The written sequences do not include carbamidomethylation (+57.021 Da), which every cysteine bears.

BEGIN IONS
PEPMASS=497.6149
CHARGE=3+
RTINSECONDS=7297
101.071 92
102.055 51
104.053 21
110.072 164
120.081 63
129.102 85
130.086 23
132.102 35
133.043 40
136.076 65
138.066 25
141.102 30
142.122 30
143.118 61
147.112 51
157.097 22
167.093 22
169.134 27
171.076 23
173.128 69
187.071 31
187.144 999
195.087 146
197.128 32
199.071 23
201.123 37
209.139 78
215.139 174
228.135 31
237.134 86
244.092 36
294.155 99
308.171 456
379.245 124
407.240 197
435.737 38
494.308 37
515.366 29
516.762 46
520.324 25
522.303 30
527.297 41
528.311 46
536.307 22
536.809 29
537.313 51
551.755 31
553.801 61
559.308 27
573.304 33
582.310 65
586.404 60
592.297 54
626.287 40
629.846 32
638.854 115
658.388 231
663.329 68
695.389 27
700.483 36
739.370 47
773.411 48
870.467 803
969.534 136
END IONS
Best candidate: TLIGHVPDQREII
Probability: 0.99
Competing matches: nothing close
PTMs: none | Chemical formula: C66H111N19O20 | Precursor mass error: -1.6 ppm | Intensity explained: 76% | Cleavages seen: 10 of 12 | Protein match: Phosphoenolpyruvate carboxykinase [GTP], mitochondrial (PCK2, Q16822) | Protein's organism: Homo sapiens | Observed mass: 1489.823 Da | Peptide ends: one end was not made by the enzyme
Fragment ions: 132.10 y1 +I, 658.39 y5, 773.41 y6 +D, 870.47 y7 +P, 435.74 y7^2, 969.53 y8 +V, 553.80 y9^2 +H, 582.31 y10^2 +G, 638.85 y11^2 +I, 695.39 y12^2 +L, 215.14 b2 +TL, 522.30 b5 +IGH, 559.31 b10^2, 573.30 y10-H2O^2, 629.85 y11-H2O^2, 197.13 b2-H2O, 187.14 a2, 494.31 a5, 167.09 internal GH-CO, 195.09 internal GH, 209.14 internal HV-CO, 237.13 internal HV, 244.09 internal DQ, 294.16 internal GHV, 308.17 internal IGH, 407.24 internal IGHV, 626.29 internal PDQRE, 739.37 internal PDQREI, 101.07 imm Q, 102.06 imm E, 110.07 imm H

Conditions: The sample comes from Homo sapiens. The sample: material: brain; extract: sarkosyl-insoluble fraction; method: label-free LC-MS/MS, Q Exactive Plus. Proteins were subjected to digestion with trypsin. Fragmentation | HCD.